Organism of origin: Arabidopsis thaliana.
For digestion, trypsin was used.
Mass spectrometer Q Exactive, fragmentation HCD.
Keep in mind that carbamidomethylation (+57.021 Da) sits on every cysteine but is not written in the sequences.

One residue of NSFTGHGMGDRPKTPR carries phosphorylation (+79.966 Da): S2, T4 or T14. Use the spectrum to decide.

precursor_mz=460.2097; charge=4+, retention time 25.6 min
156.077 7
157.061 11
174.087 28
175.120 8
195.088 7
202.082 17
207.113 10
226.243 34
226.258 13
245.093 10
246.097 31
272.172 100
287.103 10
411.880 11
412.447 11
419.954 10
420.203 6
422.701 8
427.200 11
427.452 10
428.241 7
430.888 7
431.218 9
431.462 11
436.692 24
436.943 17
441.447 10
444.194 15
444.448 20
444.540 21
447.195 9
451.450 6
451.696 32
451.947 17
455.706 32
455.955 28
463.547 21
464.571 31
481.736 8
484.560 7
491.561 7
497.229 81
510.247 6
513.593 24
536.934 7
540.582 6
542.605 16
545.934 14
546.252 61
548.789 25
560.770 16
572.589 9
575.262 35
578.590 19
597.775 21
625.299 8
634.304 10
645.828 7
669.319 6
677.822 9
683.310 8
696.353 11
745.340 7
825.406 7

Supporting ion data: y11+++ at 444.540, y12+++ at 463.547 and y10++ at 597.775. Fit: T14, not T4. y12+++ at 463.547, y13+++ at 497.229 and y14+++ at 546.252 can be matched with the modification on T14, but not with it on S2. NSFTGHGMGDRPKT[Phospho]PR, with T14 as the site.

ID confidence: 99%
Assigned peaks: 272.17 y2; 497.23 y13+++; 546.25 y14+++; 575.26 y15+++; 455.71 p-H2O++++; 174.09 a2; 455.96 p-NH3++++; 548.79 y10-H3PO4++; 463.55 y12+++; 597.78 y10++; 444.54 y11+++; 202.08 b2; 696.35 y13-H3PO4++; 175.12 y1; 645.83 y12-H3PO4++; 745.34 y13++; 195.09 int. GH